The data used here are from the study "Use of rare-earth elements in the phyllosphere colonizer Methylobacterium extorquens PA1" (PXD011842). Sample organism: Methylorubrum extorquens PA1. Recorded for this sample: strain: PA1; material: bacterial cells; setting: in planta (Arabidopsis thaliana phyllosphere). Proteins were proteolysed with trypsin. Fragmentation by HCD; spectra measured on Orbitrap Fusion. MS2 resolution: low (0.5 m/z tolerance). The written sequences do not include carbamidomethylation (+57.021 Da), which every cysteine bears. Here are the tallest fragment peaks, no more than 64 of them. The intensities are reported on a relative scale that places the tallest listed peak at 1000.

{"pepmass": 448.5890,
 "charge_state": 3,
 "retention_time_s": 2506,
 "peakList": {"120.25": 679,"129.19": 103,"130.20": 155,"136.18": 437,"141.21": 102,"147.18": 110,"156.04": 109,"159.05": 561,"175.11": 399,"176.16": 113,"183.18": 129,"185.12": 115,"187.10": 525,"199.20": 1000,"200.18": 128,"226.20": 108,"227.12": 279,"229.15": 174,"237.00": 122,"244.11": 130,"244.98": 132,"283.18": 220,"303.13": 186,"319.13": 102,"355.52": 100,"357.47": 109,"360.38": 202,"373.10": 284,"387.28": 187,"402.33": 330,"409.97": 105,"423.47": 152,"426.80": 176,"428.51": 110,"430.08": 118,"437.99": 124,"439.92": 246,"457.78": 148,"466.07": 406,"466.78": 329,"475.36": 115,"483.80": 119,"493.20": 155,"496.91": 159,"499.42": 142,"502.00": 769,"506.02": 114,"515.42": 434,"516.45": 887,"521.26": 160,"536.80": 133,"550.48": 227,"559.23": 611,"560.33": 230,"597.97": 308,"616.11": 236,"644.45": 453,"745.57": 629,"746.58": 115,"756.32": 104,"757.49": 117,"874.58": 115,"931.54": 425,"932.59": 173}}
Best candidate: LLDAGETELVKR
How sure: 0.99
Runners-up: none
Molecular formula: C58H102N16O20; Neutral mass: 1342.745 Da; Order taken from the database: none
Annotated peaks:
199.20 → a2
502.00 → y9^2
745.57 → y6
559.23 → y10^2
644.45 → y5
515.42 → y4
931.54 → y8
466.07 → y8^2
175.11 → y1
402.33 → y3
227.12 → b2
616.11 → y11^2
303.13 → y2
932.59 → y8 iso1
521.26 → b10^2
437.99 → y7^2
746.58 → y6 iso1
874.58 → y7